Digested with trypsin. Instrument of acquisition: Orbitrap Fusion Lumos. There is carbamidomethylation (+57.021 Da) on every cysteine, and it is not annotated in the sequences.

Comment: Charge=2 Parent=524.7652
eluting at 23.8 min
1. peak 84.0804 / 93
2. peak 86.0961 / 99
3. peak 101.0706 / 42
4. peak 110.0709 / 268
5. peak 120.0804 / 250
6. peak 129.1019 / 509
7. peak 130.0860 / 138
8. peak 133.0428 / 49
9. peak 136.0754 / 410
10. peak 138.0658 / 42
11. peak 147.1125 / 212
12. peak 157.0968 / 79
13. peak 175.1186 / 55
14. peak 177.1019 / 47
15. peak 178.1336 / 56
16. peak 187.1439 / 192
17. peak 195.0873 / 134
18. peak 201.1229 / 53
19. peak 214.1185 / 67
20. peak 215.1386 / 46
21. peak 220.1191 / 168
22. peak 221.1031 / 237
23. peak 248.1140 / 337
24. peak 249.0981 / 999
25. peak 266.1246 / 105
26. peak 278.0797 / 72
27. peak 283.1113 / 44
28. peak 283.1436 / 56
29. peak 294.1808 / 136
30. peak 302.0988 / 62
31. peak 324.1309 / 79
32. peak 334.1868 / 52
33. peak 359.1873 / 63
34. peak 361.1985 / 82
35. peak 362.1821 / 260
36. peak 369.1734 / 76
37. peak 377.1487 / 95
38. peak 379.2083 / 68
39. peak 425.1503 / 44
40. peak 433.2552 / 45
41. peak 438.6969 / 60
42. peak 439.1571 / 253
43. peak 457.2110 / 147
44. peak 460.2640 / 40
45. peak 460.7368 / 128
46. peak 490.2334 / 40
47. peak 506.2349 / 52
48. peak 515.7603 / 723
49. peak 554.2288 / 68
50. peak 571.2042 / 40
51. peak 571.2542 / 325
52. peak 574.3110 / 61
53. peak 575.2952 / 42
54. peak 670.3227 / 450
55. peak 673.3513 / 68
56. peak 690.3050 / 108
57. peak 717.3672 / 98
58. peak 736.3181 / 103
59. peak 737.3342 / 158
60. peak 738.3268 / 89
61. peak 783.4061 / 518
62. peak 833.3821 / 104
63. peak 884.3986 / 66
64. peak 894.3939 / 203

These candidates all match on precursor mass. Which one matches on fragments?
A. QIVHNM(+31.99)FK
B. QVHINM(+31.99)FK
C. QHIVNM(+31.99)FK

It's C: QHIVNM(+31.99)FK.

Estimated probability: 90%
Peak assignments: 147.1125 y1, 294.1808 y2, 457.2110 y3, 571.2542 y4, 670.3227 y5, 783.4061 y6, 460.7368 y7²⁺, 266.1246 b2, 379.2083 b3, 129.1019 y1-H2O, 130.0860 y1-NH3, 554.2288 y4-NH3, 248.1140 b2-H2O, 249.0981 b2-NH3, 361.1985 b3-H2O, 362.1821 b3-NH3, 460.2640 b4-H2O, 574.3110 b5-H2O, 575.2952 b5-NH3, 737.3342 b6-H2O, 738.3268 b6-NH3, 369.1734 b6-H2O²⁺, 101.0706 a1, 515.7603 prec-H2O²⁺, 214.1185 VN internal, 278.0797 NM(+31.99) internal, 377.1487 VNM(+31.99) internal, 425.1503 NM(+31.99)F internal, 490.2334 IVNM(+31.99) internal, 84.0804 Imm-K-NH3, 86.0961 Imm-L/I, 110.0709 Imm-H, 120.0804 Imm-F